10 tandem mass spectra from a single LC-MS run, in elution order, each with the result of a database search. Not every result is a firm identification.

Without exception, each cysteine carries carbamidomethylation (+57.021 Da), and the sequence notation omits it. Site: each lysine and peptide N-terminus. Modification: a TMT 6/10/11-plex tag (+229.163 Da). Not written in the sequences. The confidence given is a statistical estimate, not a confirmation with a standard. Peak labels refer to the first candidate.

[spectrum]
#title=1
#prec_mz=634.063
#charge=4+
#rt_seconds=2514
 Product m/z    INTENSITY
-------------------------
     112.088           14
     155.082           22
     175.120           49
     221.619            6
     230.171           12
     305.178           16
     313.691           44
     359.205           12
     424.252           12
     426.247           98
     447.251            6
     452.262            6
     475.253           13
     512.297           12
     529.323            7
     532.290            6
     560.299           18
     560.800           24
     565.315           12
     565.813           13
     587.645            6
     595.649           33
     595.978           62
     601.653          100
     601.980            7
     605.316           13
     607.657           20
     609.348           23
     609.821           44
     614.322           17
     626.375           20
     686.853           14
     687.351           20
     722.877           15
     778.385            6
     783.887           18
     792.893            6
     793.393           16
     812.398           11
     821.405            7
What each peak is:
175.120  y1+
529.323  y4+
626.375  y5+
313.691  y5++
426.247  y8++
532.290  y10++
424.252  b2+
447.251  b7++
560.299  b9++
512.297  y4-NH3+
609.348  y5-NH3+
305.178  y5-NH3++
475.253  y9-NH3++
686.853  b12-H3PO4++
792.893  b14-H3PO4++
821.405  b15-H3PO4++
155.082  int(GP)
452.262  int(PPTR)
112.088  imm(R-NH3)
230.171  intact tag
560.800  b9++ 13C
687.351  b12-H3PO4++ 13C
Likeliest peptide: GHAGGQRPEPSS(+79.97)PDGPAPPTRR
Chance of being right: 0.80
Other candidates: GHAGGQRPEPS(+79.97)SPDGPAPPTRR (confidence 0.10)
Same sequence; the site is what is uncertain.

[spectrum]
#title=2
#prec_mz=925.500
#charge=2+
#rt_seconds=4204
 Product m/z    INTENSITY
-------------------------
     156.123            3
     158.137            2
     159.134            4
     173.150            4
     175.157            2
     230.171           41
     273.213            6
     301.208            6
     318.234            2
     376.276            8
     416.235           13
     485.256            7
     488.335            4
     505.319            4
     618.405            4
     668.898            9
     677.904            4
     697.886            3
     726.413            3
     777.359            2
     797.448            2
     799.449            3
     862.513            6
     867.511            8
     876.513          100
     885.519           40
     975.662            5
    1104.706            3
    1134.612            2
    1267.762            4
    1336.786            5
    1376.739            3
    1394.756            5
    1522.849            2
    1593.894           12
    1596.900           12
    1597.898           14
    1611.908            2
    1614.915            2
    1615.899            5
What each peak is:
376.276  y1+
505.319  y2+
618.405  y3+
975.662  y4+
488.335  y4++
1104.706  y5+
1267.762  y6+
301.208  b1+
416.235  b2+
1336.786  y7-H3PO4+
668.898  y7-H3PO4++
726.413  y8-H3PO4++
485.256  b3-H3PO4+
777.359  b5-H3PO4+
1134.612  b6-H3PO4+
1376.739  b8-H3PO4+
273.213  a1+
876.513  p-H3PO4++
230.171  intact tag
Likeliest peptide: ADS(+79.97)YEKLEK
Chance of being right: 0.99
Other candidates: nothing close

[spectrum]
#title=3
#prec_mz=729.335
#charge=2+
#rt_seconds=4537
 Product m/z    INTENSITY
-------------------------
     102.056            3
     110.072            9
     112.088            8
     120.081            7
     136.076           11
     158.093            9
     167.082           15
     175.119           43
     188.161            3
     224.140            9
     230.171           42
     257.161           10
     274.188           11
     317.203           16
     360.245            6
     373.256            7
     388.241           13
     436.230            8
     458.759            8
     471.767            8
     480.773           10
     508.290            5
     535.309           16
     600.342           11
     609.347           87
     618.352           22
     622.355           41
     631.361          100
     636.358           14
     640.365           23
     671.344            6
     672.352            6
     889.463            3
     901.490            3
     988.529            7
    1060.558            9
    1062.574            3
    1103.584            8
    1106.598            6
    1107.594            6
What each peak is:
175.119  y1+
274.188  y2+
373.256  y3+
317.203  b1+
388.241  b2+
535.309  b3+
636.358  b4+
158.093  y1-NH3+
257.161  y2-NH3+
618.352  b4-H2O+
360.245  a2+
112.088  imm(R-NH3)
120.081  imm(F)
230.171  intact tag
Likeliest peptide: SAFTTS(+79.97)T(+79.97)VVR
Chance of being right: 0.40
Other candidates: SAFTT(+79.97)S(+79.97)TVVR (confidence 0.30); SAFTT(+79.97)ST(+79.97)VVR (confidence 0.20)
Same sequence; the site is what is uncertain.

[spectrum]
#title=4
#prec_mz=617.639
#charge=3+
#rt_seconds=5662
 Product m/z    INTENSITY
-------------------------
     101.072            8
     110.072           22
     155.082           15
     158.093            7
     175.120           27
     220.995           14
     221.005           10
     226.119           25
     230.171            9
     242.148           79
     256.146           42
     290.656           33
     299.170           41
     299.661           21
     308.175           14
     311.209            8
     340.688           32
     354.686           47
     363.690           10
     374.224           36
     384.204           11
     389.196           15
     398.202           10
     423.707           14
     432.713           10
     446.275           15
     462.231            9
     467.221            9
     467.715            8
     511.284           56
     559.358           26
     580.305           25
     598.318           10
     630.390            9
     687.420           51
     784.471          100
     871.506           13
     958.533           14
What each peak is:
175.120  y1+
446.275  y4+
559.358  y5+
630.390  y6+
687.420  y7+
784.471  y8+
871.506  y9+
958.533  y10+
374.224  b2+
511.284  b3+
256.146  b3++
598.318  b4+
299.661  b4++
363.690  b5++
158.093  y1-NH3+
580.305  b4-H2O+
290.656  b4-H2O++
354.686  b5-H2O++
398.202  b6-H3PO4++
155.082  int(PG)
226.119  int(PGA)
242.148  int(GAL)
101.072  imm(Q)
110.072  imm(H)
230.171  intact tag
Likeliest peptide: GSHSQS(+79.97)SSPGALTLGR
Chance of being right: 0.85
Other candidates: GSHS(+79.97)QSSSPGALTLGR (confidence 0.10)
Same sequence; the site is what is uncertain.

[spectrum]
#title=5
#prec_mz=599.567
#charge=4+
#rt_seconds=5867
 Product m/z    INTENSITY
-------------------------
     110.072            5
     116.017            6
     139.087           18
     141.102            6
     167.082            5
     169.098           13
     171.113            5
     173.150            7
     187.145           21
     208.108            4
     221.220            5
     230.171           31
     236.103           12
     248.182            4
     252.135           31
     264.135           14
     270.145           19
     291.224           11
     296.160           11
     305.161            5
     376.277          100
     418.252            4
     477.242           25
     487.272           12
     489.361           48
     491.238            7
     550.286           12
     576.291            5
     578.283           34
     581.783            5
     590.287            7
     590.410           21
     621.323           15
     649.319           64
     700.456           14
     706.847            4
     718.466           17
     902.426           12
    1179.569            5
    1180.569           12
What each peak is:
376.277  y1+
489.361  y2+
590.410  y3+
718.466  y5+
418.252  b2+
578.283  b3+
649.319  b4+
700.456  y5-H2O+
902.426  b7-H3PO4+
550.286  a3+
621.323  a4+
141.102  int(AP-CO)
169.098  int(AP)
171.113  int(LG)
252.135  int(TPA-H2O)
270.145  int(TPA)
296.160  int(PPT)
230.171  intact tag
Likeliest peptide: STCAPSS(+79.97)PPTPATLGATIK
Chance of being right: 0.55
Other candidates: STCAPSSPPT(+79.97)PATLGATIK (confidence 0.15); STCAPS(+79.97)SPPTPATLGATIK (confidence 0.15); something else (confidence 0.15)
Same sequence; the site is what is uncertain.

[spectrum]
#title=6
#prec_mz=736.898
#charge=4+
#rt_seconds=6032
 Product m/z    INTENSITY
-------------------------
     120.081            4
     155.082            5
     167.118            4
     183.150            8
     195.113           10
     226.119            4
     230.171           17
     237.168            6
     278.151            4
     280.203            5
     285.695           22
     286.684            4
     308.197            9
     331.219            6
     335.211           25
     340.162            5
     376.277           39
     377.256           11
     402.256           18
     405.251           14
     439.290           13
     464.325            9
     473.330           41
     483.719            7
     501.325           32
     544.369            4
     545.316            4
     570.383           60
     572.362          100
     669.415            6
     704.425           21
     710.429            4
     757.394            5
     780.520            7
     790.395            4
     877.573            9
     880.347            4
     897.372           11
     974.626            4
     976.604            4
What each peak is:
376.277  y1+
473.330  y2+
237.168  y2++
570.383  y3+
285.695  y3++
780.520  y5+
877.573  y6+
439.290  y6++
974.626  y7+
331.219  b1+
402.256  b2+
501.325  b3+
572.362  b4+
669.415  b5+
976.604  b8+
544.369  a4+
155.082  int(PG)
167.118  int(PP-CO)
195.113  int(PP)
226.119  int(PGA)
308.197  int(PPL)
340.162  int(PGAN)
405.251  int(PPPL)
230.171  intact tag
Likeliest peptide: TAVAPPPLPGANNSGSET(+79.97)PPPLPPK
Chance of being right: 0.50
Other candidates: TAVAPPPLPGANNS(+79.97)GSETPPPLPPK (confidence 0.25); TAVAPPPLPGANNSGS(+79.97)ETPPPLPPK (confidence 0.25)
Same sequence; the site is what is uncertain.

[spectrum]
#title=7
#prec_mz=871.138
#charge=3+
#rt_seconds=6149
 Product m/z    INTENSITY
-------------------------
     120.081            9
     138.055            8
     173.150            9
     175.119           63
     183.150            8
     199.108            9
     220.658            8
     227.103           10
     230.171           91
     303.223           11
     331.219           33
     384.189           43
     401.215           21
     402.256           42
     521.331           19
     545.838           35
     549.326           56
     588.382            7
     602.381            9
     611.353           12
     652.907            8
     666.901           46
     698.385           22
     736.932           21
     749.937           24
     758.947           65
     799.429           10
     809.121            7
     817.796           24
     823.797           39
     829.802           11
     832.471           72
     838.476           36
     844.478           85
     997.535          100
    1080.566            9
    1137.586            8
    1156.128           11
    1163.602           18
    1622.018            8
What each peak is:
175.119  y1+
401.215  y3+
611.353  y5+
698.385  y6+
799.429  y7+
997.535  y9+
331.219  b1+
402.256  b2+
549.326  b3+
545.838  b6++
602.381  b7++
666.901  b8++
384.189  y3-NH3+
1080.566  y10-H3PO4+
758.947  b10-H3PO4++
303.223  a1+
521.331  a3+
838.476  p-H3PO4+++
199.108  int(PT)
227.103  int(PE)
120.081  imm(F)
230.171  intact tag
Likeliest peptide: TAFPSKLETT(+79.97)PTTSPLPER
Chance of being right: 0.90
Other candidates: TAFPSKLET(+79.97)TPTTSPLPER (confidence 0.10)
Same sequence; the site is what is uncertain.

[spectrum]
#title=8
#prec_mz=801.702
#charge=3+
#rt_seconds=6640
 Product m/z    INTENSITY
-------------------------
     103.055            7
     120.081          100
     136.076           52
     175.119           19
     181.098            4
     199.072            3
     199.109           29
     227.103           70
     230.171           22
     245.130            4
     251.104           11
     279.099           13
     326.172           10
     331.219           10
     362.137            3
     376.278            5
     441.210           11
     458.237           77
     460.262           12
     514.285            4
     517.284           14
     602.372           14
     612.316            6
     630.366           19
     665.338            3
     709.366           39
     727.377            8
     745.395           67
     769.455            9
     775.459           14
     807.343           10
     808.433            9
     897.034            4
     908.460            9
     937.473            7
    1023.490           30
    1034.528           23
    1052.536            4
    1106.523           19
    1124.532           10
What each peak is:
175.119  y1+
181.098  y3++
458.237  y4+
807.343  y7+
331.219  b1+
460.262  b2+
517.284  b3+
630.366  b4+
745.395  b5+
908.460  b6+
1023.490  b7+
1124.532  b8+
441.210  y4-NH3+
612.316  y6-H3PO4+
709.366  y7-H3PO4+
808.433  y8-H3PO4+
937.473  y9-H3PO4+
1034.528  y10-H3PO4+
1106.523  b8-H2O+
602.372  a4+
199.109  int(PE-CO)
227.103  int(PE)
245.130  int(FP)
251.104  int(DY-CO)
279.099  int(DY)
326.172  int(PEV)
120.081  imm(F)
136.076  imm(Y)
230.171  intact tag
Likeliest peptide: TEGLDYDTFPEVPAT(+79.97)PGER
Chance of being right: 0.99
Other candidates: nothing close

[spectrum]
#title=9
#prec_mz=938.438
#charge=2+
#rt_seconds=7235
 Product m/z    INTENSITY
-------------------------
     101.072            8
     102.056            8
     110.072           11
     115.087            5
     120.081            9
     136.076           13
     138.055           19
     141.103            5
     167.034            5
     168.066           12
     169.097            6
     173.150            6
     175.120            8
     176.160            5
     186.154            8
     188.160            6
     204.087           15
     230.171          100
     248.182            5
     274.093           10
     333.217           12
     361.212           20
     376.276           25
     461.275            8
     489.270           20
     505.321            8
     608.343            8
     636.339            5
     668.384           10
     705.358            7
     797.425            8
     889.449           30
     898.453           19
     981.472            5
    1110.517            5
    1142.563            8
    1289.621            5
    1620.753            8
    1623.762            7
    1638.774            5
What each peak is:
376.276  y1+
505.321  y2+
668.384  y3+
797.425  y4+
361.212  b1+
489.270  b2+
636.339  b3+
1142.563  y7-H3PO4+
1289.621  y8-H3PO4+
705.358  b4-H3PO4+
981.472  b6-H3PO4+
1110.517  b7-H3PO4+
333.217  a1+
461.275  a2+
608.343  a3+
889.449  p-H3PO4++
101.072  imm(Q)
102.056  imm(E)
120.081  imm(F)
136.076  imm(Y)
230.171  intact tag
Likeliest peptide: MQFS(+79.97)FEEYEK
Chance of being right: 0.99
Other candidates: nothing close

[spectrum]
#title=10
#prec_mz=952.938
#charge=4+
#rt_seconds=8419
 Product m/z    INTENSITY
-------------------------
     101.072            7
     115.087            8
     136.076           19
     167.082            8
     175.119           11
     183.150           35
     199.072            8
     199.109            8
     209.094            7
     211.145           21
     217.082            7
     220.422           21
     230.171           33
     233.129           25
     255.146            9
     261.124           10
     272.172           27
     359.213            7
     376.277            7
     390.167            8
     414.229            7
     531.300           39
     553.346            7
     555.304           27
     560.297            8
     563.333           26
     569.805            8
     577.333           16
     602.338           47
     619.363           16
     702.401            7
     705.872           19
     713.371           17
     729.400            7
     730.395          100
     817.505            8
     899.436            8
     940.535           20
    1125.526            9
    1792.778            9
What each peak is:
175.119  y1+
272.172  y2+
555.304  y4+
713.371  y6+
899.436  y8+
1125.526  y10+
359.213  b1+
531.300  b3+
602.338  b4+
730.395  b5+
940.535  b7+
255.146  y2-NH3+
1792.778  y17-H3PO4+
702.401  a5+
183.150  int(PL-CO)
199.072  int(DT-H2O)
199.109  int(TP)
211.145  int(PL)
217.082  int(DT)
233.129  int(PY-CO)
261.124  int(PY)
390.167  int(PYE)
101.072  imm(Q)
136.076  imm(Y)
230.171  intact tag
Likeliest peptide: ETAAQPLPLYDTPYEPEDEGAS(+79.97)PEGEGTPWPR
Chance of being right: 0.55
Other candidates: ETAAQPLPLYDTPY(+79.97)EPEDEGASPEGEGTPWPR (confidence 0.15); ETAAQPLPLY(+79.97)DTPYEPEDEGASPEGEGTPWPR (confidence 0.10); ETAAQPLPLYDT(+79.97)PYEPEDEGASPEGEGTPWPR (confidence 0.10)
Same sequence; the site is what is uncertain.

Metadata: The sample was taken from Mus musculus. Conditions of this sample: method: TMT labelled, phosphopeptide enrichment, LC-MS/MS. Proteins were cut into peptides with trypsin. Fragmented using HCD.